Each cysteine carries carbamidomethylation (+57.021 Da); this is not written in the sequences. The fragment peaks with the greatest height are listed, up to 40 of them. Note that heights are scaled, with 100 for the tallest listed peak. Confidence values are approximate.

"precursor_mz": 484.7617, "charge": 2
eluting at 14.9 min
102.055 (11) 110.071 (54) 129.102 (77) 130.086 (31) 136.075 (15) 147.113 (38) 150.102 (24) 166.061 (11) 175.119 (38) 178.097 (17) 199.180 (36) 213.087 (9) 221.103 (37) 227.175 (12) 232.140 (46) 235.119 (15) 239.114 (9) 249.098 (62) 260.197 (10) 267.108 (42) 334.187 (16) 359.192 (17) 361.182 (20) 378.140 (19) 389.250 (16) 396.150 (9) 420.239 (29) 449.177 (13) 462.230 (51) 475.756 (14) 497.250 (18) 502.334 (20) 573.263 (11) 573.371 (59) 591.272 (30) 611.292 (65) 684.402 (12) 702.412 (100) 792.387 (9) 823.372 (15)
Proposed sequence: EHEALTIR (firm)
Theoretical neutral mass: 967.5087 Da | Intensity explained: 45% | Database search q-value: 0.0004 | Order not fixed by the main ion series: T6-I7
Assigned peaks: 175.119 = y1 | 389.250 = y3 | 502.334 = y4 | 573.371 = y5 | 702.412 = y6 | 420.239 = y7²⁺ | 267.108 = b2 | 396.150 = b3 | 684.402 = y6-H2O | 249.098 = b2-H2O | 378.140 = b3-H2O | 449.177 = b4-H2O | 102.055 = a1 | 239.114 = a2 | 475.756 = precursor-H2O²⁺ | 110.071 = immonium H

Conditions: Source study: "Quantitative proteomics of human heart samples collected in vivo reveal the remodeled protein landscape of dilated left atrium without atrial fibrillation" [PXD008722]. The sample was sourced from Homo sapiens. Sample details: material: right atrium biopsy; clinical group: mitral valve regurgitation; fraction: 3. Digestion enzyme: trypsin. MS/MS on Q Exactive, fragmentation by HCD.